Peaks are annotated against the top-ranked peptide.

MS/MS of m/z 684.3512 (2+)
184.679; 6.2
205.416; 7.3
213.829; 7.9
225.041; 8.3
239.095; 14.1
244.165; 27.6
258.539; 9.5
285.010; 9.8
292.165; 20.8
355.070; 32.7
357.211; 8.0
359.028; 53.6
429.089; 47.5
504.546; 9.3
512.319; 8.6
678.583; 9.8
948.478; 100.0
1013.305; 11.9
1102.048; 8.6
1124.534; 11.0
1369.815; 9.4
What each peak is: 244.165 (y2), 948.478 (y8), 1124.534 (b10)
What it could be:
1. GAYKPYNTTQPK 60%
Observed mass: 1366.688 Da

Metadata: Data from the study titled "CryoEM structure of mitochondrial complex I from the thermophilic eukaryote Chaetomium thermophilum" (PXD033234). Origin (species): Thermochaetoides thermophila. Purified complex I reduced with TCEP, alkylated with IAA, digested on S-Trap, C18 desalted; nanoLC on 50 cm C18 column, 45 min gradient, Orbitrap Fusion Lumos data-dependent HCD. Conditions of this sample: material: purified mitochondrial complex I. The protease here was trypsin. Fragmentation was carried out by HCD, with Orbitrap Fusion Lumos as the instrument.